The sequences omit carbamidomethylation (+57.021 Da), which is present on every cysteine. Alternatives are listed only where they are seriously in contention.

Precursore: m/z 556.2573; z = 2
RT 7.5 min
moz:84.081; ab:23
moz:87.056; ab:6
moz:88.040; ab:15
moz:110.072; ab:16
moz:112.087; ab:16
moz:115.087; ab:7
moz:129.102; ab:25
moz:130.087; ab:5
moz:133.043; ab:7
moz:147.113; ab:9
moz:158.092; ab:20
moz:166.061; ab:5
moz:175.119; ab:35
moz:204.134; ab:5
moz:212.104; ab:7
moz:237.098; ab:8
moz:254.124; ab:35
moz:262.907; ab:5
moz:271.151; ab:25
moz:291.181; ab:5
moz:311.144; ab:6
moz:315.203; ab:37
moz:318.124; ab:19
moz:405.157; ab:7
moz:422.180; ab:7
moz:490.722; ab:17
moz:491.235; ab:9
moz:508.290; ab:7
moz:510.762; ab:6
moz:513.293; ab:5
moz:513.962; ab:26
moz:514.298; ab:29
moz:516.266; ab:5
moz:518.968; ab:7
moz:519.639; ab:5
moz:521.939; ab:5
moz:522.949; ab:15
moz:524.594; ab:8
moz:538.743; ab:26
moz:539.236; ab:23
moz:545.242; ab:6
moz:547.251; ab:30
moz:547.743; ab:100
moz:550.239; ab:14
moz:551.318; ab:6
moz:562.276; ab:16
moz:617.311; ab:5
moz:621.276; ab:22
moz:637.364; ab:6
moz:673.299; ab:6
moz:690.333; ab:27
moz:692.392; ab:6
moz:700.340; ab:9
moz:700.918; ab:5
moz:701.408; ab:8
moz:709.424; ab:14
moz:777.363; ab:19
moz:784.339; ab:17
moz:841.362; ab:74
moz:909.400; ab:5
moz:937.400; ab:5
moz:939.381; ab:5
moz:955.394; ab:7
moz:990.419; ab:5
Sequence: NRGYAQSCR - 0.99
PTMs: only the fixed ones; Chemical formula: C43H70N18O15S; Precursor mass error: +1.1 ppm; Measured neutral mass: 1110.500 Da
Assignments: 87.056 = a1+ | 112.087 = imm R-NH3 | 133.043 = imm C(cam) | 158.092 = y1-NH3+ | 175.119 = y1+ | 254.124 = b2-NH3+ | 271.151 = b2+ | 311.144 = y5++ | 318.124 = y2-NH3+ | 405.157 = y3-NH3+ | 422.180 = y3+ | 490.722 = y8-NH3++ | 491.235 = b4+ | 545.242 = b5-NH3+ | 547.251 = p-H2O++ | 547.743 = p-NH3++ | 550.239 = y4+ | 562.276 = b5+ | 621.276 = y5+ | 673.299 = b6-NH3+ | 690.333 = b6+ | 777.363 = b7+ | 784.339 = y6+ | 841.362 = y7+ | 909.400 = a8+ | 937.400 = b8+

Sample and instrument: The biological source of the sample is Homo sapiens. Conditions of this sample: strain: U2OS; treatment: hydroxyurea; time: 24 h; extract: His10-SUMO-2 conjugate purification (denaturing). Enzymatic digestion was performed using trypsin. MS/MS fragmentation: HCD.